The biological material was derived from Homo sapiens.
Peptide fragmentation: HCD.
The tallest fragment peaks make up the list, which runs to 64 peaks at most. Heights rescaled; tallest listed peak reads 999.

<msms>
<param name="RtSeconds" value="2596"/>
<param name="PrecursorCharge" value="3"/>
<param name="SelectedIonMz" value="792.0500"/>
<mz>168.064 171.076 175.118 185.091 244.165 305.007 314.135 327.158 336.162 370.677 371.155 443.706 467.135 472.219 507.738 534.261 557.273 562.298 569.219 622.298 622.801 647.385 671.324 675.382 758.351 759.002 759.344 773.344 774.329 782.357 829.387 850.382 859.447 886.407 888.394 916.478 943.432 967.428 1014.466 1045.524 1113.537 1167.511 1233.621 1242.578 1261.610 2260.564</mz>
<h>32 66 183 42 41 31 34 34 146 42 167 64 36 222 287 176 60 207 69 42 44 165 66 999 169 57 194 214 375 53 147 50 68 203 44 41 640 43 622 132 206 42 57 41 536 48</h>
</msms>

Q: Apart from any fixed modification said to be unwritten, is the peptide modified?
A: Nope.

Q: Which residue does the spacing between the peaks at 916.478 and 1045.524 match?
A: With a residue mass of 129.043, glutamate (E) matches the gap of 129.046.

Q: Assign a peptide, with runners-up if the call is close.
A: RELYIPSGESEVAGGASHSSGQR [firm]

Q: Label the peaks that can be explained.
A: y1 175.118 | y5 534.261 | y6 671.324 | y6 2+ 336.162 | y7 758.351 | y8 829.387 | y9 886.407 | y9 2+ 443.706 | y10 943.432 | y10 2+ 472.219 | y11 1014.466 | y11 2+ 507.738 | y12 1113.537 | y12 2+ 557.273 | y13 1242.578 | y18 2+ 850.382 | b4 562.298 | b5 675.382 | b8 916.478 | b9 1045.524 | b11 1261.610 | y6-H2O 2+ 327.158 | y7-H2O 2+ 370.677 | b11-H2O 2+ 622.298 | a5 647.385 | internal-PS 185.091 | internal-PSGE 371.155 | b11-H2O 2+ iso1 622.801

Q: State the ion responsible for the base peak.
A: The annotation at m/z 675.382 is b5, which stands for the first 5 residues (RELYI), charge 1+.

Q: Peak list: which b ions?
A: b4, b5, b8, b9 and b11.

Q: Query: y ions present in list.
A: y1, y5, y6, y7, y8, y9, y10, y11, y12, y13 and y18.